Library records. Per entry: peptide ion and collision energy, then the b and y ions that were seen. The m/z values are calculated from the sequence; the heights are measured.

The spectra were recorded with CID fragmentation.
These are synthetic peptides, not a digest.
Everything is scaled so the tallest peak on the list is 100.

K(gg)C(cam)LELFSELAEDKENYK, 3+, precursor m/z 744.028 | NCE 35
mass_to_charge = 1549.720 | RelativeIntensity = 5 | ann = b12
mass_to_charge = 1472.690 | RelativeIntensity = 1 | ann = y12
mass_to_charge = 1434.693 | RelativeIntensity = 2 | ann = b11
mass_to_charge = 1325.622 | RelativeIntensity = 7 | ann = y11
mass_to_charge = 1305.651 | RelativeIntensity = 3 | ann = b10
mass_to_charge = 1238.590 | RelativeIntensity = 4 | ann = y10
mass_to_charge = 1234.614 | RelativeIntensity = 8 | ann = b9
mass_to_charge = 1121.530 | RelativeIntensity = 29 | ann = b8
mass_to_charge = 1109.547 | RelativeIntensity = 20 | ann = y9
mass_to_charge = 1042.486 | RelativeIntensity = 42 | ann = b16++
mass_to_charge = 996.463 | RelativeIntensity = 60 | ann = y8
mass_to_charge = 994.469 | RelativeIntensity = 99 | ann = y16++
mass_to_charge = 992.487 | RelativeIntensity = 20 | ann = b7
mass_to_charge = 960.954 | RelativeIntensity = 24 | ann = b15++
mass_to_charge = 925.426 | RelativeIntensity = 41 | ann = y7
mass_to_charge = 914.454 | RelativeIntensity = 100 | ann = y15++
mass_to_charge = 905.455 | RelativeIntensity = 49 | ann = b6
mass_to_charge = 903.933 | RelativeIntensity = 23 | ann = b14++
mass_to_charge = 857.912 | RelativeIntensity = 48 | ann = y14++
mass_to_charge = 839.411 | RelativeIntensity = 9 | ann = b13++
mass_to_charge = 796.384 | RelativeIntensity = 31 | ann = y6
mass_to_charge = 793.391 | RelativeIntensity = 41 | ann = y13++
mass_to_charge = 775.364 | RelativeIntensity = 29 | ann = b12++
mass_to_charge = 758.387 | RelativeIntensity = 26 | ann = b5
mass_to_charge = 736.849 | RelativeIntensity = 12 | ann = y12++
mass_to_charge = 681.357 | RelativeIntensity = 65 | ann = y5
mass_to_charge = 663.315 | RelativeIntensity = 64 | ann = y11++
mass_to_charge = 653.329 | RelativeIntensity = 66 | ann = b10++
mass_to_charge = 645.302 | RelativeIntensity = 29 | ann = b4
mass_to_charge = 619.799 | RelativeIntensity = 23 | ann = y10++
mass_to_charge = 617.810 | RelativeIntensity = 19 | ann = b9++
mass_to_charge = 561.268 | RelativeIntensity = 19 | ann = b8++
mass_to_charge = 555.277 | RelativeIntensity = 53 | ann = y9++
mass_to_charge = 553.262 | RelativeIntensity = 22 | ann = y4
mass_to_charge = 516.260 | RelativeIntensity = 42 | ann = b3
mass_to_charge = 498.735 | RelativeIntensity = 27 | ann = y8++
mass_to_charge = 496.747 | RelativeIntensity = 11 | ann = b7++
mass_to_charge = 463.217 | RelativeIntensity = 6 | ann = y7++
mass_to_charge = 453.231 | RelativeIntensity = 9 | ann = b6++
mass_to_charge = 424.219 | RelativeIntensity = 17 | ann = y3
mass_to_charge = 403.176 | RelativeIntensity = 22 | ann = b2
mass_to_charge = 398.695 | RelativeIntensity = 14 | ann = y6++
mass_to_charge = 379.697 | RelativeIntensity = 6 | ann = b5++
mass_to_charge = 341.182 | RelativeIntensity = 20 | ann = y5++
mass_to_charge = 323.155 | RelativeIntensity = 2 | ann = b4++
mass_to_charge = 310.176 | RelativeIntensity = 12 | ann = y2
mass_to_charge = 277.134 | RelativeIntensity = 11 | ann = y4++
mass_to_charge = 212.613 | RelativeIntensity = 2 | ann = y3++

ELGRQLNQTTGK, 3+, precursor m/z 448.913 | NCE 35
mass_to_charge = 648.331 | RelativeIntensity = 100 | ann = y6
mass_to_charge = 551.802 | RelativeIntensity = 33 | ann = y10++
mass_to_charge = 534.288 | RelativeIntensity = 42 | ann = y5
mass_to_charge = 406.230 | RelativeIntensity = 33 | ann = y4
mass_to_charge = 381.211 | RelativeIntensity = 8 | ann = y7++
mass_to_charge = 324.669 | RelativeIntensity = 17 | ann = y6++
mass_to_charge = 305.182 | RelativeIntensity = 8 | ann = y3
mass_to_charge = 267.648 | RelativeIntensity = 4 | ann = y5++
mass_to_charge = 204.134 | RelativeIntensity = 4 | ann = y2

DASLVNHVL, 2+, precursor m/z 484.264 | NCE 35
mass_to_charge = 836.426 | RelativeIntensity = 50 | ann = b8
mass_to_charge = 781.457 | RelativeIntensity = 52 | ann = y7
mass_to_charge = 737.358 | RelativeIntensity = 16 | ann = b7
mass_to_charge = 694.425 | RelativeIntensity = 31 | ann = y6
mass_to_charge = 600.299 | RelativeIntensity = 3 | ann = b6
mass_to_charge = 581.341 | RelativeIntensity = 100 | ann = y5
mass_to_charge = 426.751 | RelativeIntensity = 4 | ann = y8++
mass_to_charge = 418.717 | RelativeIntensity = 41 | ann = b8++
mass_to_charge = 391.232 | RelativeIntensity = 39 | ann = y7++
mass_to_charge = 387.187 | RelativeIntensity = 34 | ann = b4
mass_to_charge = 369.182 | RelativeIntensity = 58 | ann = b7++
mass_to_charge = 368.229 | RelativeIntensity = 10 | ann = y3
mass_to_charge = 347.716 | RelativeIntensity = 1 | ann = y6++
mass_to_charge = 274.103 | RelativeIntensity = 22 | ann = b3
mass_to_charge = 231.170 | RelativeIntensity = 5 | ann = y2
mass_to_charge = 187.071 | RelativeIntensity = 20 | ann = b2

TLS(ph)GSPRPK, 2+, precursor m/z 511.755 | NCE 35
mass_to_charge = 921.455 | RelativeIntensity = 3 | ann = y8
mass_to_charge = 876.398 | RelativeIntensity = 6 | ann = b8
mass_to_charge = 808.371 | RelativeIntensity = 73 | ann = y7
mass_to_charge = 779.345 | RelativeIntensity = 41 | ann = b7
mass_to_charge = 641.373 | RelativeIntensity = 62 | ann = y6
mass_to_charge = 623.244 | RelativeIntensity = 7 | ann = b6
mass_to_charge = 584.352 | RelativeIntensity = 11 | ann = y5
mass_to_charge = 526.191 | RelativeIntensity = 10 | ann = b5
mass_to_charge = 497.319 | RelativeIntensity = 89 | ann = y4
mass_to_charge = 461.231 | RelativeIntensity = 97 | ann = y8++
mass_to_charge = 439.159 | RelativeIntensity = 14 | ann = b4
mass_to_charge = 404.689 | RelativeIntensity = 100 | ann = y7++
mass_to_charge = 400.267 | RelativeIntensity = 7 | ann = y3
mass_to_charge = 390.176 | RelativeIntensity = 8 | ann = b7++
mass_to_charge = 382.137 | RelativeIntensity = 22 | ann = b3
mass_to_charge = 321.190 | RelativeIntensity = 2 | ann = y6++
mass_to_charge = 292.679 | RelativeIntensity = 3 | ann = y5++
mass_to_charge = 249.163 | RelativeIntensity = 2 | ann = y4++
mass_to_charge = 244.166 | RelativeIntensity = 27 | ann = y2
mass_to_charge = 215.139 | RelativeIntensity = 37 | ann = b2
mass_to_charge = 147.113 | RelativeIntensity = 2 | ann = y1

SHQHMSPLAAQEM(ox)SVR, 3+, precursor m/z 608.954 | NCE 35
mass_to_charge = 1188.558 | RelativeIntensity = 1 | ann = b11
mass_to_charge = 1117.567 | RelativeIntensity = 2 | ann = y10
mass_to_charge = 1060.499 | RelativeIntensity = 8 | ann = b10
mass_to_charge = 1020.514 | RelativeIntensity = 3 | ann = y9
mass_to_charge = 989.462 | RelativeIntensity = 19 | ann = b9
mass_to_charge = 918.425 | RelativeIntensity = 13 | ann = b8
mass_to_charge = 907.430 | RelativeIntensity = 21 | ann = y8
mass_to_charge = 869.412 | RelativeIntensity = 2 | ann = y15++
mass_to_charge = 836.393 | RelativeIntensity = 41 | ann = y7
mass_to_charge = 825.872 | RelativeIntensity = 23 | ann = b15++
mass_to_charge = 805.341 | RelativeIntensity = 13 | ann = b7
mass_to_charge = 800.882 | RelativeIntensity = 15 | ann = y14++
mass_to_charge = 776.338 | RelativeIntensity = 11 | ann = b14++
mass_to_charge = 765.356 | RelativeIntensity = 48 | ann = y6
mass_to_charge = 736.853 | RelativeIntensity = 7 | ann = y13++
mass_to_charge = 732.822 | RelativeIntensity = 22 | ann = b13++
mass_to_charge = 708.288 | RelativeIntensity = 18 | ann = b6
mass_to_charge = 668.323 | RelativeIntensity = 3 | ann = y12++
mass_to_charge = 659.304 | RelativeIntensity = 39 | ann = b12++
mass_to_charge = 637.297 | RelativeIntensity = 52 | ann = y5
mass_to_charge = 621.256 | RelativeIntensity = 6 | ann = b5
mass_to_charge = 602.803 | RelativeIntensity = 12 | ann = y11++
mass_to_charge = 594.783 | RelativeIntensity = 66 | ann = b11++
mass_to_charge = 559.287 | RelativeIntensity = 46 | ann = y10++
mass_to_charge = 530.753 | RelativeIntensity = 100 | ann = b10++
mass_to_charge = 510.761 | RelativeIntensity = 6 | ann = y9++
mass_to_charge = 508.255 | RelativeIntensity = 32 | ann = y4
mass_to_charge = 495.235 | RelativeIntensity = 72 | ann = b9++
mass_to_charge = 490.216 | RelativeIntensity = 8 | ann = b4
mass_to_charge = 459.716 | RelativeIntensity = 42 | ann = b8++
mass_to_charge = 454.219 | RelativeIntensity = 9 | ann = y8++
mass_to_charge = 418.700 | RelativeIntensity = 13 | ann = y7++
mass_to_charge = 403.174 | RelativeIntensity = 16 | ann = b7++
mass_to_charge = 383.182 | RelativeIntensity = 9 | ann = y6++
mass_to_charge = 361.219 | RelativeIntensity = 15 | ann = y3
mass_to_charge = 354.648 | RelativeIntensity = 6 | ann = b6++
mass_to_charge = 353.157 | RelativeIntensity = 3 | ann = b3
mass_to_charge = 319.152 | RelativeIntensity = 2 | ann = y5++
mass_to_charge = 311.132 | RelativeIntensity = 1 | ann = b5++
mass_to_charge = 274.187 | RelativeIntensity = 4 | ann = y2
mass_to_charge = 245.611 | RelativeIntensity = 3 | ann = b4++
mass_to_charge = 225.098 | RelativeIntensity = 2 | ann = b2
mass_to_charge = 175.119 | RelativeIntensity = 1 | ann = y1

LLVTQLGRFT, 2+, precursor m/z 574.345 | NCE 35
mass_to_charge = 1028.625 | RelativeIntensity = 16 | ann = b9
mass_to_charge = 921.515 | RelativeIntensity = 40 | ann = y8
mass_to_charge = 881.557 | RelativeIntensity = 51 | ann = b8
mass_to_charge = 822.447 | RelativeIntensity = 49 | ann = y7
mass_to_charge = 725.456 | RelativeIntensity = 7 | ann = b7
mass_to_charge = 721.399 | RelativeIntensity = 16 | ann = y6
mass_to_charge = 668.434 | RelativeIntensity = 47 | ann = b6
mass_to_charge = 593.341 | RelativeIntensity = 40 | ann = y5
mass_to_charge = 555.350 | RelativeIntensity = 33 | ann = b5
mass_to_charge = 517.803 | RelativeIntensity = 12 | ann = y9++
mass_to_charge = 514.816 | RelativeIntensity = 100 | ann = b9++
mass_to_charge = 480.257 | RelativeIntensity = 65 | ann = y4
mass_to_charge = 461.261 | RelativeIntensity = 19 | ann = y8++
mass_to_charge = 441.282 | RelativeIntensity = 44 | ann = b8++
mass_to_charge = 427.292 | RelativeIntensity = 14 | ann = b4
mass_to_charge = 423.235 | RelativeIntensity = 16 | ann = y3
mass_to_charge = 361.203 | RelativeIntensity = 5 | ann = y6++
mass_to_charge = 326.244 | RelativeIntensity = 12 | ann = b3
mass_to_charge = 267.134 | RelativeIntensity = 23 | ann = y2
mass_to_charge = 227.175 | RelativeIntensity = 28 | ann = b2

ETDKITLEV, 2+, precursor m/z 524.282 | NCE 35
mass_to_charge = 930.478 | RelativeIntensity = 19 | ann = b8
mass_to_charge = 817.467 | RelativeIntensity = 12 | ann = y7
mass_to_charge = 801.435 | RelativeIntensity = 19 | ann = b7
mass_to_charge = 688.351 | RelativeIntensity = 8 | ann = b6
mass_to_charge = 587.304 | RelativeIntensity = 4 | ann = b5
mass_to_charge = 574.345 | RelativeIntensity = 15 | ann = y5
mass_to_charge = 474.219 | RelativeIntensity = 23 | ann = b4
mass_to_charge = 465.743 | RelativeIntensity = 100 | ann = b8++
mass_to_charge = 461.261 | RelativeIntensity = 38 | ann = y4
mass_to_charge = 459.761 | RelativeIntensity = 4 | ann = y8++
mass_to_charge = 409.237 | RelativeIntensity = 8 | ann = y7++
mass_to_charge = 360.213 | RelativeIntensity = 31 | ann = y3
mass_to_charge = 247.129 | RelativeIntensity = 31 | ann = y2

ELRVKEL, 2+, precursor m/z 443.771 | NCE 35
mass_to_charge = 757.493 | RelativeIntensity = 1 | ann = y6
mass_to_charge = 755.441 | RelativeIntensity = 11 | ann = b6
mass_to_charge = 644.409 | RelativeIntensity = 9 | ann = y5
mass_to_charge = 626.398 | RelativeIntensity = 56 | ann = b5
mass_to_charge = 498.303 | RelativeIntensity = 9 | ann = b4
mass_to_charge = 488.308 | RelativeIntensity = 4 | ann = y4
mass_to_charge = 399.235 | RelativeIntensity = 10 | ann = b3
mass_to_charge = 389.239 | RelativeIntensity = 5 | ann = y3
mass_to_charge = 379.250 | RelativeIntensity = 76 | ann = y6++
mass_to_charge = 378.224 | RelativeIntensity = 100 | ann = b6++
mass_to_charge = 322.708 | RelativeIntensity = 4 | ann = y5++
mass_to_charge = 313.703 | RelativeIntensity = 5 | ann = b5++
mass_to_charge = 261.145 | RelativeIntensity = 5 | ann = y2
mass_to_charge = 243.134 | RelativeIntensity = 44 | ann = b2
mass_to_charge = 132.102 | RelativeIntensity = 2 | ann = y1

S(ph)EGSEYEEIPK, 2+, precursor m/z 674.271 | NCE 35
mass_to_charge = 1104.377 | RelativeIntensity = 2 | ann = b9
mass_to_charge = 1051.494 | RelativeIntensity = 2 | ann = y9
mass_to_charge = 994.473 | RelativeIntensity = 2 | ann = y8
mass_to_charge = 907.441 | RelativeIntensity = 2 | ann = y7
mass_to_charge = 778.398 | RelativeIntensity = 3 | ann = y6
mass_to_charge = 615.335 | RelativeIntensity = 2 | ann = y5
mass_to_charge = 570.144 | RelativeIntensity = 3 | ann = b5
mass_to_charge = 486.292 | RelativeIntensity = 100 | ann = y4
mass_to_charge = 454.224 | RelativeIntensity = 2 | ann = y7++
mass_to_charge = 441.102 | RelativeIntensity = 2 | ann = b4
mass_to_charge = 357.250 | RelativeIntensity = 3 | ann = y3
mass_to_charge = 354.070 | RelativeIntensity = 2 | ann = b3
mass_to_charge = 244.166 | RelativeIntensity = 7 | ann = y2

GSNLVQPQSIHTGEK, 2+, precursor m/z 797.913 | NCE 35
mass_to_charge = 1448.713 | RelativeIntensity = 2 | ann = b14
mass_to_charge = 1262.649 | RelativeIntensity = 3 | ann = b12
mass_to_charge = 1223.638 | RelativeIntensity = 13 | ann = y11
mass_to_charge = 1161.601 | RelativeIntensity = 5 | ann = b11
mass_to_charge = 1124.569 | RelativeIntensity = 33 | ann = y10
mass_to_charge = 1024.542 | RelativeIntensity = 4 | ann = b10
mass_to_charge = 996.511 | RelativeIntensity = 100 | ann = y9
mass_to_charge = 899.458 | RelativeIntensity = 2 | ann = y8
mass_to_charge = 824.426 | RelativeIntensity = 2 | ann = b8
mass_to_charge = 771.400 | RelativeIntensity = 7 | ann = y7
mass_to_charge = 769.402 | RelativeIntensity = 1 | ann = y14++
mass_to_charge = 725.886 | RelativeIntensity = 4 | ann = y13++
mass_to_charge = 724.860 | RelativeIntensity = 1 | ann = b14++
mass_to_charge = 684.367 | RelativeIntensity = 3 | ann = y6
mass_to_charge = 668.865 | RelativeIntensity = 4 | ann = y12++
mass_to_charge = 612.323 | RelativeIntensity = 2 | ann = y11++
mass_to_charge = 599.315 | RelativeIntensity = 11 | ann = b6
mass_to_charge = 581.304 | RelativeIntensity = 5 | ann = b11++
mass_to_charge = 571.283 | RelativeIntensity = 11 | ann = y5
mass_to_charge = 562.788 | RelativeIntensity = 2 | ann = y10++
mass_to_charge = 498.759 | RelativeIntensity = 2 | ann = y9++
mass_to_charge = 471.256 | RelativeIntensity = 13 | ann = b5
mass_to_charge = 434.225 | RelativeIntensity = 5 | ann = y4
mass_to_charge = 372.188 | RelativeIntensity = 8 | ann = b4
mass_to_charge = 333.177 | RelativeIntensity = 2 | ann = y3
mass_to_charge = 259.104 | RelativeIntensity = 2 | ann = b3

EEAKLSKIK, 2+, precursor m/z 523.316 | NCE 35
mass_to_charge = 899.520 | RelativeIntensity = 60 | ann = b8
mass_to_charge = 787.540 | RelativeIntensity = 60 | ann = y7
mass_to_charge = 588.408 | RelativeIntensity = 80 | ann = y5
mass_to_charge = 571.309 | RelativeIntensity = 20 | ann = b5
mass_to_charge = 475.324 | RelativeIntensity = 60 | ann = y4
mass_to_charge = 458.225 | RelativeIntensity = 40 | ann = b4
mass_to_charge = 450.263 | RelativeIntensity = 60 | ann = b8++
mass_to_charge = 394.274 | RelativeIntensity = 100 | ann = y7++
mass_to_charge = 260.197 | RelativeIntensity = 20 | ann = y2

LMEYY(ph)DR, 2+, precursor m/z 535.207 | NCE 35
mass_to_charge = 956.322 | RelativeIntensity = 5 | ann = y6
mass_to_charge = 895.294 | RelativeIntensity = 3 | ann = b6
mass_to_charge = 825.281 | RelativeIntensity = 100 | ann = y5
mass_to_charge = 780.267 | RelativeIntensity = 1 | ann = b5
mass_to_charge = 696.239 | RelativeIntensity = 27 | ann = y4
mass_to_charge = 478.665 | RelativeIntensity = 11 | ann = y6++
mass_to_charge = 413.144 | RelativeIntensity = 25 | ann = y5++
mass_to_charge = 374.174 | RelativeIntensity = 10 | ann = b3
mass_to_charge = 290.146 | RelativeIntensity = 2 | ann = y2
mass_to_charge = 245.132 | RelativeIntensity = 32 | ann = b2
mass_to_charge = 175.119 | RelativeIntensity = 3 | ann = y1

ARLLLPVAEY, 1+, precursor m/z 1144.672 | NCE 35
mass_to_charge = 1073.635 | RelativeIntensity = 1 | ann = y9
mass_to_charge = 963.599 | RelativeIntensity = 100 | ann = b9
mass_to_charge = 834.556 | RelativeIntensity = 20 | ann = b8
mass_to_charge = 804.450 | RelativeIntensity = 1 | ann = y7
mass_to_charge = 763.519 | RelativeIntensity = 8 | ann = b7
mass_to_charge = 691.366 | RelativeIntensity = 6 | ann = y6
mass_to_charge = 664.450 | RelativeIntensity = 1 | ann = b6
mass_to_charge = 578.282 | RelativeIntensity = 24 | ann = y5
mass_to_charge = 567.398 | RelativeIntensity = 16 | ann = b5
mass_to_charge = 454.314 | RelativeIntensity = 6 | ann = b4
mass_to_charge = 341.230 | RelativeIntensity = 2 | ann = b3

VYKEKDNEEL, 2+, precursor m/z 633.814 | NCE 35
mass_to_charge = 1167.553 | RelativeIntensity = 2 | ann = y9
mass_to_charge = 1135.527 | RelativeIntensity = 2 | ann = b9
mass_to_charge = 1006.484 | RelativeIntensity = 19 | ann = b8
mass_to_charge = 1004.490 | RelativeIntensity = 55 | ann = y8
mass_to_charge = 877.441 | RelativeIntensity = 14 | ann = b7
mass_to_charge = 876.395 | RelativeIntensity = 43 | ann = y7
mass_to_charge = 763.398 | RelativeIntensity = 35 | ann = b6
mass_to_charge = 747.352 | RelativeIntensity = 12 | ann = y6
mass_to_charge = 648.372 | RelativeIntensity = 5 | ann = b5
mass_to_charge = 619.257 | RelativeIntensity = 8 | ann = y5
mass_to_charge = 584.280 | RelativeIntensity = 40 | ann = y9++
mass_to_charge = 568.267 | RelativeIntensity = 100 | ann = b9++
mass_to_charge = 520.277 | RelativeIntensity = 27 | ann = b4
mass_to_charge = 504.230 | RelativeIntensity = 22 | ann = y4
mass_to_charge = 503.746 | RelativeIntensity = 17 | ann = b8++
mass_to_charge = 502.748 | RelativeIntensity = 37 | ann = y8++
mass_to_charge = 439.224 | RelativeIntensity = 5 | ann = b7++
mass_to_charge = 391.234 | RelativeIntensity = 4 | ann = b3
mass_to_charge = 390.187 | RelativeIntensity = 6 | ann = y3
mass_to_charge = 382.203 | RelativeIntensity = 2 | ann = b6++
mass_to_charge = 374.180 | RelativeIntensity = 4 | ann = y6++
mass_to_charge = 263.139 | RelativeIntensity = 21 | ann = b2
mass_to_charge = 261.145 | RelativeIntensity = 3 | ann = y2